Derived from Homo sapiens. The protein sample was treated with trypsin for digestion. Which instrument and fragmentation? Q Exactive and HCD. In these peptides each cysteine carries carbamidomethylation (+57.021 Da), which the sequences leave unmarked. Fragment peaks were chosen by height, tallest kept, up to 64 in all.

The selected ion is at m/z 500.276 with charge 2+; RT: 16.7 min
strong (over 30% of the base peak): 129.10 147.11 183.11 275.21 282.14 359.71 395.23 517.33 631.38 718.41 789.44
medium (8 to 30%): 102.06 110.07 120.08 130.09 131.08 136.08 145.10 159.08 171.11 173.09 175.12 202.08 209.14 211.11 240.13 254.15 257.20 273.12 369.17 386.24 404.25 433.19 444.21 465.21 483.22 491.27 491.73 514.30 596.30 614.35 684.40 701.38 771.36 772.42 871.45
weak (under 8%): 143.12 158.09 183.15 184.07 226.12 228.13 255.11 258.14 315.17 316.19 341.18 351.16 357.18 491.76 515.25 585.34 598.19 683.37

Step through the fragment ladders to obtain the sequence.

The precursor at m/z 500.276, charge 2+, has a neutral mass of 998.537 Da.

y ladder, starting at 19.018 for water plus a proton, read from the C-terminus:
y1 147.11: +128.09 = K
y2 275.21: +128.10 = K
y3 404.25: +129.04 = E
y4 517.33: +113.08 = L/I
y5 631.38: +114.05 = N
y6 718.41: +87.03 = S
y7 789.44: +71.03 = A
Beyond the last y ion, up to the whole peptide (MH+): 210.10 = a gap, not read here

Reading the b ions from the N-terminus, with a proton (1.007) as the start:
b(n) 211.11: +210.10 = a gap, not read here
b(n) 282.14: +71.03 = A
b(n) 369.17: +87.03 = S
b(n) 483.22: +114.05 = N
b(n) 596.30: +113.08 = L/I
From the final b ion to the whole peptide (MH+ minus water): 385.23 = a gap, not read here

From these steps alone: [210.10]ASNLEKK. I and L are not distinguished.

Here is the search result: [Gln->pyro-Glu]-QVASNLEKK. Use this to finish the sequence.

210.10 = [Gln->pyro-Glu]-QV (calculated 210.100)
Whole peptide: calculated 998.540 Da, measured 998.537.

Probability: 0.99
Peak assignments: 102.06 = E immonium, 129.10 = y1-H2O, 130.09 = y1-NH3, 131.08 = internal AS-CO, 143.12 = internal VA-CO, 147.11 = y1, 159.08 = internal AS, 171.11 = internal VA, 183.11 = a2, 184.07 = internal SN-H2O, 202.08 = internal SN, 211.11 = b2, 228.13 = internal NL, 240.13 = internal EK-H2O, 254.15 = a3, 255.11 = internal ASN-H2O, 257.20 = y2-H2O, 258.14 = internal EK, 273.12 = internal ASN, 275.21 = y2, 282.14 = b3, 315.17 = internal SNL, 316.19 = y5^2+, 341.18 = a4, 351.16 = b4-H2O, 357.18 = internal NLE, 359.71 = y6^2+, 369.17 = b4, 386.24 = y3-H2O, 395.23 = y7^2+, 404.25 = y3, 444.21 = internal SNLE, 465.21 = b5-H2O, 483.22 = b5, 491.27 = parent-H2O^2+, 491.76 = parent-NH3^2+, 517.33 = y4, 596.30 = b6, 614.35 = y5-NH3, 631.38 = y5, 701.38 = y6-NH3, 718.41 = y6, 772.42 = y7-NH3, 789.44 = y7